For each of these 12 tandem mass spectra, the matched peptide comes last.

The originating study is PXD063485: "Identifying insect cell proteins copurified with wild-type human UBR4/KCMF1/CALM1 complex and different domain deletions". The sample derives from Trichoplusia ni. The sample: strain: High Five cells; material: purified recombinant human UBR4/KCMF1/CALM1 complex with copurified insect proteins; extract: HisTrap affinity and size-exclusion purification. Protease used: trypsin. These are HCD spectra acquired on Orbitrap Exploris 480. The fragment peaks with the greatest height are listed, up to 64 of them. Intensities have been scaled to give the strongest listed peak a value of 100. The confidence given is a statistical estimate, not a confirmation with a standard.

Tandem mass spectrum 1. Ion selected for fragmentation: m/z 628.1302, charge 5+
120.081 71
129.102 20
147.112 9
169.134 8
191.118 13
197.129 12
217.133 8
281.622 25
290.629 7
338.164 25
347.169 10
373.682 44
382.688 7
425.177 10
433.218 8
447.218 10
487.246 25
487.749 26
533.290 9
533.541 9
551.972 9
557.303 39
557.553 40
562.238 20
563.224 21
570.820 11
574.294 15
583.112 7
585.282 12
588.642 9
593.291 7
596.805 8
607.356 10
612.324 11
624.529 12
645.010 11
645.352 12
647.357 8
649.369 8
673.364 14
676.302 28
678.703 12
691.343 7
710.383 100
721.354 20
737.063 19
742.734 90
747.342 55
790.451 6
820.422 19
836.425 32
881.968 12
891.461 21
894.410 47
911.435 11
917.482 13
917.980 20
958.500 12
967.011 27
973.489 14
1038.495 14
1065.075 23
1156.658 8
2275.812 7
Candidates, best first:
* QGGAEHLAFPPVVAGGPRATHIHYVANNQK: 90%
Modifications: none; Formula: C140H214N44O39; Intensity explained: 71%; Order not fixed by the main ion series: Q1-H6, P11-V12, G15-T20, H21-I22, A26-Q29
Fragment assignments: 147.112 is y1, 574.294 is y5, 673.364 is y6, 836.425 is y7, 973.489 is y8, 487.246 is y8^2, 612.324 is y10^2, 881.968 is y16^2, 917.482 is y17^2, 967.011 is y18^2, 645.010 is y18^3, 1065.075 is y20^2, 710.383 is y20^3, 742.734 is y21^3, 290.629 is b6^2, 347.169 is b7^2, 382.688 is b8^2, 911.435 is b9, 129.102 is y1-H2O, 958.500 is y18-NH3^2, 425.177 is b5-H2O, 562.238 is b6-H2O, 563.224 is b6-NH3, 281.622 is b6-H2O^2, 676.302 is b7-NH3, 338.164 is b7-H2O^2, 747.342 is b8-NH3, 373.682 is b8-H2O^2, 894.410 is b9-NH3, 447.218 is b9-H2O^2, 624.529 is precursor-H2O^5, 169.134 is internal PV-CO, 197.129 is internal PV, 120.081 is Imm-F, 487.749 is y8^2 13C, 917.980 is y17^2 13C

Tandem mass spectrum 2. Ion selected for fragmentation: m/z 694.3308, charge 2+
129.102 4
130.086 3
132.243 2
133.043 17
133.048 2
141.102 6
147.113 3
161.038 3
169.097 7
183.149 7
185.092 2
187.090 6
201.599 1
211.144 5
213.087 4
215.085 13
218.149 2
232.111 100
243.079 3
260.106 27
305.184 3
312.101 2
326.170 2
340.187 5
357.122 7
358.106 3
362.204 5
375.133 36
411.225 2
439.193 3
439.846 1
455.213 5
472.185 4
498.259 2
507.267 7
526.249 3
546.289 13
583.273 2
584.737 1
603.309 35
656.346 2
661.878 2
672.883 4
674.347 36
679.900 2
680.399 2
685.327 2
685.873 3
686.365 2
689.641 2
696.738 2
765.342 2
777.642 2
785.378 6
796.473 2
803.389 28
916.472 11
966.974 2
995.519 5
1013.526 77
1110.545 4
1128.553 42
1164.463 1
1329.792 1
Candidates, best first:
* C(+57.02)VDPLEAGPSGSAK: 99%
Modifications: carbamidomethylation on C1; Formula: C57H94N16O22S; Intensity explained: 85%; Order not fixed by the main ion series: C1-V2, P9-S10
Fragment assignments: 147.113 is y1, 218.149 is y2, 305.184 is y3, 362.204 is y4, 546.289 is y6, 603.309 is y7, 674.347 is y8, 803.389 is y9, 916.472 is y10, 1013.526 is y11, 507.267 is y11^2, 1128.553 is y12, 260.106 is b2, 375.133 is b3, 472.185 is b4, 129.102 is y1-H2O, 130.086 is y1-NH3, 785.378 is y9-H2O, 995.519 is y11-H2O, 498.259 is y11-H2O^2, 1110.545 is y12-H2O, 357.122 is b3-H2O, 133.043 is a1, 232.111 is a2, 685.327 is precursor-H2O^2, 183.149 is internal PL-CO, 185.092 is internal PS, 211.144 is internal PL, 213.087 is internal DP, 326.170 is internal DPL, 340.187 is internal PLE, 411.225 is internal PLEA, 455.213 is internal DPLE

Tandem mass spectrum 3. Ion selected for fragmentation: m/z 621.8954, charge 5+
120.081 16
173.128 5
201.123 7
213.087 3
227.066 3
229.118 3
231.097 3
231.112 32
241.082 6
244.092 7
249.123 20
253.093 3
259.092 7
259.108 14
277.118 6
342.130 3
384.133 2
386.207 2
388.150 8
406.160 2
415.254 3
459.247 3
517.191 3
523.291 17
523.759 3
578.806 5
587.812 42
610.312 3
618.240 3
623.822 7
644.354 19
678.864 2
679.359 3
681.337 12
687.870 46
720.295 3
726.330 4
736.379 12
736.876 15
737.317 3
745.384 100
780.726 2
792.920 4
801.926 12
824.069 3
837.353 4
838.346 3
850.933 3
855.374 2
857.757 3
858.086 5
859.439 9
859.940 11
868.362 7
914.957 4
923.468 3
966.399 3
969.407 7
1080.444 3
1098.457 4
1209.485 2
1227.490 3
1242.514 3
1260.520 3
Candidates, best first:
* EFEETMDHLQQDIDSLESERGALREK: 99%
Modifications: none; Formula: C129H205N37O50S; Intensity explained: 79%; Order not fixed by the main ion series: E1-F2, M6-Q10, S18-E19, R20-K26
Fragment assignments: 415.254 is y7^2, 523.291 is y9^2, 587.812 is y10^2, 644.354 is y11^2, 687.870 is y12^2, 745.384 is y13^2, 801.926 is y14^2, 859.439 is y15^2, 923.468 is y16^2, 824.069 is y21^3, 857.757 is y22^3, 277.118 is b2, 406.160 is b3, 1260.520 is b10, 578.806 is y10-H2O^2, 678.864 is y12-H2O^2, 679.359 is y12-NH3^2, 736.379 is y13-H2O^2, 736.876 is y13-NH3^2, 792.920 is y14-H2O^2, 850.933 is y15-NH3^2, 914.957 is y16-NH3^2, 259.108 is b2-H2O, 388.150 is b3-H2O, 517.191 is b4-H2O, 618.240 is b5-H2O, 1242.514 is b10-H2O, 249.123 is a2, 173.128 is internal SL-CO, 201.123 is internal SL, 213.087 is internal ET-H2O, 229.118 is internal DI, 231.097 is internal ET, 241.082 is internal EE-H2O, 244.092 is internal QD, 253.093 is internal DH, 259.092 is internal EE, 384.133 is internal MDH, 120.081 is Imm-F, 858.086 is y22^3 13C, 859.940 is y15^2 13C

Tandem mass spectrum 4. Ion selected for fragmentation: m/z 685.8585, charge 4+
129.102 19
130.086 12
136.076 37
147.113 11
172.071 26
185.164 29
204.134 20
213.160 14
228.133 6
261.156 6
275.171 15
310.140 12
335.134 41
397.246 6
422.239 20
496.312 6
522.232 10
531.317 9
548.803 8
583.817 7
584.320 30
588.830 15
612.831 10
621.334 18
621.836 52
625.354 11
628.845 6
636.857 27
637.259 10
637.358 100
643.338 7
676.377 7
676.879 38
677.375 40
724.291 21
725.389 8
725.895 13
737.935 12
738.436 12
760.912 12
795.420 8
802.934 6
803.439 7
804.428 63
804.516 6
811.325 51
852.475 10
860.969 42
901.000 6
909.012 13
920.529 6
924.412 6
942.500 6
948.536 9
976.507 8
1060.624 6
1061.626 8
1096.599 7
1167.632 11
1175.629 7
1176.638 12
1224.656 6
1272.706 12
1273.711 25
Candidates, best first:
* VITTVKPKPDPALNINDISSDTC(+57.02)NK: 90%
Modifications: carbamidomethylation on C23; Formula: C117H198N32O41S; Intensity explained: 24%; Order not fixed by the main ion series: V1-I2, T3-N14, I15-D17, T22-C23
Fragment assignments: 147.113 is y1, 261.156 is y2, 522.232 is y4, 637.259 is y5, 724.291 is y6, 811.325 is y7, 924.412 is y8, 213.160 is b2, 737.935 is b14^2, 909.012 is b17^2, 129.102 is y1-H2O, 130.086 is y1-NH3, 397.246 is b4-H2O, 496.312 is b5-H2O, 1061.626 is b10-H2O, 531.317 is b10-H2O^2, 185.164 is a2, 310.140 is internal PDP, 738.436 is b14^2 13C

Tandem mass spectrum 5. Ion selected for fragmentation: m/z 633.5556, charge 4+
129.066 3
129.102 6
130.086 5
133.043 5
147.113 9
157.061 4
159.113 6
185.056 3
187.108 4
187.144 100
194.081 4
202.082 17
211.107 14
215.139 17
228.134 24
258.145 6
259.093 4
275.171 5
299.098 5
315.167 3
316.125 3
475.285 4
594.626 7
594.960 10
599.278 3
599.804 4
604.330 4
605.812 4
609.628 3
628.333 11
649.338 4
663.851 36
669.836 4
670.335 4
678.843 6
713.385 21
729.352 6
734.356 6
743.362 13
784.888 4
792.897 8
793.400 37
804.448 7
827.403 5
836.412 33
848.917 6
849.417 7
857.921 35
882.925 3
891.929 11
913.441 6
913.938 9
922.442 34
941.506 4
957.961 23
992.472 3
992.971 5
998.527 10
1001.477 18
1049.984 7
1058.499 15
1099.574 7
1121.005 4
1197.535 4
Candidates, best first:
* TISNNSAEEC(+57.02)VAYC(+57.02)TRSRTALK: 99%
Modifications: carbamidomethylation on C10 and carbamidomethylation on C14; Formula: C102H171N33O38S2; Intensity explained: 64%; Order not fixed by the main ion series: T1-I2, S3-N4, Y13-L21
Fragment assignments: 147.113 is y1, 628.333 is y10^2, 663.851 is y11^2, 713.385 is y12^2, 793.400 is y13^2, 857.921 is y14^2, 922.442 is y15^2, 957.961 is y16^2, 1001.477 is y17^2, 1058.499 is y18^2, 215.139 is b2, 129.102 is y1-H2O, 130.086 is y1-NH3, 784.888 is y13-NH3^2, 848.917 is y14-H2O^2, 913.441 is y15-H2O^2, 992.472 is y17-H2O^2, 992.971 is y17-NH3^2, 1049.984 is y18-NH3^2, 599.278 is b6-H2O, 187.144 is a2, 202.082 is internal SN, 259.093 is internal EE, 315.167 is internal ISN, 316.125 is internal SNN, 133.043 is Imm-C(cam), 849.417 is y14-H2O^2 13C, 913.938 is y15-H2O^2 13C

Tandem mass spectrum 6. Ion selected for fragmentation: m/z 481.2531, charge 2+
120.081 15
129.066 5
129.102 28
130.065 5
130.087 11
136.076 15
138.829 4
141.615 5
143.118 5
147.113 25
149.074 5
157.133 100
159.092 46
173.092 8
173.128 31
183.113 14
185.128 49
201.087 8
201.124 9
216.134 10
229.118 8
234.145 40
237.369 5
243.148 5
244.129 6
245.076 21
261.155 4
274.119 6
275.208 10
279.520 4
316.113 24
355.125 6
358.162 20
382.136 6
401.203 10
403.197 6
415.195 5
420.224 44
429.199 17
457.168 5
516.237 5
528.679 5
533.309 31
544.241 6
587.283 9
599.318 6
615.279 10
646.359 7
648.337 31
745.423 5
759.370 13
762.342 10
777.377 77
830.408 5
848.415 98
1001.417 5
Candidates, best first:
* LAEDLWSK: 99%
Modifications: none; Formula: C44H68N10O14; Intensity explained: 78%; Order not fixed by the main ion series: none
Fragment assignments: 147.113 is y1, 234.145 is y2, 420.224 is y3, 533.309 is y4, 648.337 is y5, 777.377 is y6, 848.415 is y7, 185.128 is b2, 429.199 is b4, 129.102 is y1-H2O, 130.087 is y1-NH3, 216.134 is y2-H2O, 403.197 is y3-NH3, 759.370 is y6-H2O, 830.408 is y7-H2O, 157.133 is a2, 401.203 is a4, 173.092 is internal AE-CO, 201.087 is internal AE, 201.124 is internal DL-CO, 229.118 is internal DL, 245.076 is internal ED, 274.119 is internal WS, 316.113 is internal AED, 358.162 is internal EDL, 415.195 is internal DLW, 544.241 is internal EDLW, 159.092 is Imm-W

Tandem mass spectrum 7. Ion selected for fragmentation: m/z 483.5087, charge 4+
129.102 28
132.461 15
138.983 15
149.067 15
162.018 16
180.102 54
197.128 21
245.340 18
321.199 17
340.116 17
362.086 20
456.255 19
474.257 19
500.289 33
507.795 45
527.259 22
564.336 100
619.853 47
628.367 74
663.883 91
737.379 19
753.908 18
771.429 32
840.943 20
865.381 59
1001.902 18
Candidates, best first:
* IM(+15.99)ESQAQLQRDLQRAK: 90%
Modifications: oxidation on M2; Formula: C79H139N27O27S; Intensity explained: 51%; Order not fixed by the main ion series: I1-E3, S4-Q5, Q9-K16
Fragment assignments: 507.795 is y8^2, 564.336 is y9^2, 628.367 is y10^2, 663.883 is y11^2, 771.429 is y13^2, 129.102 is y1-H2O, 619.853 is y10-NH3^2, 197.128 is b2-CH4SO

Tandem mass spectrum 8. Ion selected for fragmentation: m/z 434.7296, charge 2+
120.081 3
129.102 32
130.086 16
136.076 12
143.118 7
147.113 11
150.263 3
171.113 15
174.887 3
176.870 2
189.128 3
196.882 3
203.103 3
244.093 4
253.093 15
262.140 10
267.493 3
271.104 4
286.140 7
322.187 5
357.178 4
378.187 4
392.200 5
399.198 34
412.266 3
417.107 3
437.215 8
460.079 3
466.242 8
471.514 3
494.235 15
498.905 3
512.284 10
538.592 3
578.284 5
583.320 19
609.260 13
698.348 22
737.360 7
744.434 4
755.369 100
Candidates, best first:
* IGDAIHDK: 99%
Modifications: none; Formula: C37H61N11O13; Intensity explained: 76%; Order not fixed by the main ion series: none
Fragment assignments: 147.113 is y1, 262.140 is y2, 399.198 is y3, 512.284 is y4, 583.320 is y5, 698.348 is y6, 755.369 is y7, 378.187 is y7^2, 171.113 is b2, 286.140 is b3, 357.178 is b4, 129.102 is y1-H2O, 130.086 is y1-NH3, 737.360 is y7-H2O, 143.118 is a2, 244.093 is internal GDA, 253.093 is internal HD, 322.187 is internal AIH, 437.215 is internal DAIH

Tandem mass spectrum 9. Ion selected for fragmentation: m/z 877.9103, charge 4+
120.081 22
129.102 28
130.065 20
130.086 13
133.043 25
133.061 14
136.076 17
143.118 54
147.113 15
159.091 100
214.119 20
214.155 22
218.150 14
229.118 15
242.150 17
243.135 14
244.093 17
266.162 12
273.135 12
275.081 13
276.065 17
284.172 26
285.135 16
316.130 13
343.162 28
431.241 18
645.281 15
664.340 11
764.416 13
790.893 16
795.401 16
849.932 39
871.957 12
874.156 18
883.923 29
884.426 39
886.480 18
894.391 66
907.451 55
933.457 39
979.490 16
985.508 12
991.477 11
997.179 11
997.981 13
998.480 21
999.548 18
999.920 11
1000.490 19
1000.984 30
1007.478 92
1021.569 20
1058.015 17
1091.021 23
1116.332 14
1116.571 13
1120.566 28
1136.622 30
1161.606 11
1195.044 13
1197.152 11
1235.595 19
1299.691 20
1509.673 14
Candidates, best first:
* WC(+57.02)QGINNLQDVWEVGEGEC(+57.02)NVLLESRFEK: 90%
Modifications: carbamidomethylation on C2 and carbamidomethylation on C19; Formula: C152H230N42O50S2; Intensity explained: 33%; Order not fixed by the main ion series: W1-I5, N6-V11, G15-E16, G17-V21, E24-E28
Fragment assignments: 147.113 is y1, 795.401 is y6, 1021.569 is y8, 790.893 is y13^2, 883.923 is y15^2, 933.457 is y16^2, 997.981 is y17^2, 1091.021 is y18^2, 645.281 is b5, 129.102 is y1-H2O, 130.086 is y1-NH3, 244.093 is internal GEG, 343.162 is internal QDV, 120.081 is Imm-F, 133.043 is Imm-C(cam), 159.091 is Imm-W, 884.426 is y15^2 13C, 998.480 is y17^2 13C

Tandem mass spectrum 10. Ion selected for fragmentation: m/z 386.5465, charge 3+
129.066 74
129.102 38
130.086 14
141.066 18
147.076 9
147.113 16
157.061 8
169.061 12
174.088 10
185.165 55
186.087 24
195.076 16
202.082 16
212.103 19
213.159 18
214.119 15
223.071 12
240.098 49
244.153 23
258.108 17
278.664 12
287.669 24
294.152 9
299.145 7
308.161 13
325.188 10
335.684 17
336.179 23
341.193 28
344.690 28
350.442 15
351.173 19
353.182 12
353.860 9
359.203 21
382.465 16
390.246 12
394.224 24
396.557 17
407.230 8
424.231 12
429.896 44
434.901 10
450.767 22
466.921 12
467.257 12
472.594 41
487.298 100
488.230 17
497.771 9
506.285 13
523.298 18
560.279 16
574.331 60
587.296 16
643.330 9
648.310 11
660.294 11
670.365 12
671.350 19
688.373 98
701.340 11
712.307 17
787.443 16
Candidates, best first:
* EQLVNSPSRK: 99%
Modifications: none; Formula: C48H84N16O17; Intensity explained: 57%; Order not fixed by the main ion series: E1-Q2, S8-R9
Fragment assignments: 147.113 is y1, 390.246 is y3, 487.298 is y4, 244.153 is y4^2, 574.331 is y5, 287.669 is y5^2, 688.373 is y6, 344.690 is y6^2, 787.443 is y7, 394.224 is y7^2, 450.767 is y8^2, 258.108 is b2, 129.102 is y1-H2O, 130.086 is y1-NH3, 278.664 is y5-H2O^2, 670.365 is y6-H2O, 671.350 is y6-NH3, 335.684 is y6-H2O^2, 336.179 is y6-NH3^2, 506.285 is y9-NH3^2, 240.098 is b2-H2O, 353.182 is b3-H2O, 174.088 is internal NS-CO, 185.165 is internal LV-CO, 202.082 is internal NS, 213.159 is internal LV, 214.119 is internal VN, 341.193 is internal PSR

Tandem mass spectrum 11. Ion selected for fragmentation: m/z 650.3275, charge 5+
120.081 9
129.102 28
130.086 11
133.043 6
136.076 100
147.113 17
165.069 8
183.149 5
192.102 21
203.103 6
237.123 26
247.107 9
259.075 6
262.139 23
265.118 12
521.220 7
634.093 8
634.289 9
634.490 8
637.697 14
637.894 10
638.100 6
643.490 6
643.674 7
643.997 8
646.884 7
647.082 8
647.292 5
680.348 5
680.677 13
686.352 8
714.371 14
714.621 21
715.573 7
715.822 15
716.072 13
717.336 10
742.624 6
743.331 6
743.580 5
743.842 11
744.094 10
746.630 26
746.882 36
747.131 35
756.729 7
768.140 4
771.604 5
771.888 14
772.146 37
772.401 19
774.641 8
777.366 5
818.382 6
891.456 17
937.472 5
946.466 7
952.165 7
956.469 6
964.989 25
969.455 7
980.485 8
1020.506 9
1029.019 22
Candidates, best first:
* YTEGLRTC(+57.02)PLQFSQQRSILYC(+57.02)NRSAAK: 90%
Modifications: carbamidomethylation on C8 and carbamidomethylation on C21; Formula: C139H223N43O43S2; Intensity explained: 38%; Order not fixed by the main ion series: Y1-T2, G4-L10, Q14-L19, Y20-A26
Fragment assignments: 147.113 is y1, 969.455 is y8, 891.456 is y15^2, 964.989 is y16^2, 1029.019 is y17^2, 686.352 is y17^3, 952.165 is y24^3, 265.118 is b2, 777.366 is b13^2, 129.102 is y1-H2O, 130.086 is y1-NH3, 956.469 is y16-NH3^2, 1020.506 is y17-NH3^2, 247.107 is b2-H2O, 237.123 is a2, 120.081 is Imm-F, 133.043 is Imm-C(cam), 136.076 is Imm-Y

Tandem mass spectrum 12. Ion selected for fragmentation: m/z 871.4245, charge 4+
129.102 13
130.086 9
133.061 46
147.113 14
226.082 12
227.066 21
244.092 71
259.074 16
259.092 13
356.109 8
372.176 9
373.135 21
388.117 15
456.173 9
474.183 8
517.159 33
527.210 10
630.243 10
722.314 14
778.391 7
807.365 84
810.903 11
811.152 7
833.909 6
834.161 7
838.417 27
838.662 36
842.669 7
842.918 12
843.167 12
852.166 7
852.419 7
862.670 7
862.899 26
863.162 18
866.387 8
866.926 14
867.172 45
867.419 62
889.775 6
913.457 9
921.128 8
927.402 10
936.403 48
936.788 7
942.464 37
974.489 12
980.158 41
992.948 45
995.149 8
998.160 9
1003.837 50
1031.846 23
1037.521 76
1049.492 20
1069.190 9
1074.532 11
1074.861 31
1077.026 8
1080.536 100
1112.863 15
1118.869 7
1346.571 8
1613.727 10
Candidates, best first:
* DQETALSAMRNLNAYEIGGRSLRVDNAC(+57.02)TEK: 90%
Modifications: carbamidomethylation on C28; Formula: C142H236N46O52S2; Intensity explained: 56%; Order not fixed by the main ion series: M9-L12, N13-R23, V24-D25, N26-E30
Fragment assignments: 147.113 is y1, 722.314 is y6, 936.403 is y8, 1077.026 is y19^2, 889.775 is y23^3, 913.457 is y24^3, 942.464 is y25^3, 980.158 is y26^3, 1003.837 is y27^3, 1037.521 is y28^3, 778.391 is y28^4, 1080.536 is y29^3, 842.669 is y30^4, 244.092 is b2, 373.135 is b3, 474.183 is b4, 921.128 is b25^3, 1112.863 is b30^3, 129.102 is y1-H2O, 130.086 is y1-NH3, 226.082 is b2-H2O, 227.066 is b2-NH3, 356.109 is b3-NH3, 456.173 is b4-H2O, 527.210 is b5-H2O, 866.926 is precursor-H2O^4, 867.172 is precursor-NH3^4, 842.918 is y30^4 13C, 843.167 is y30^4 13C2, 867.419 is precursor-NH3^4 13C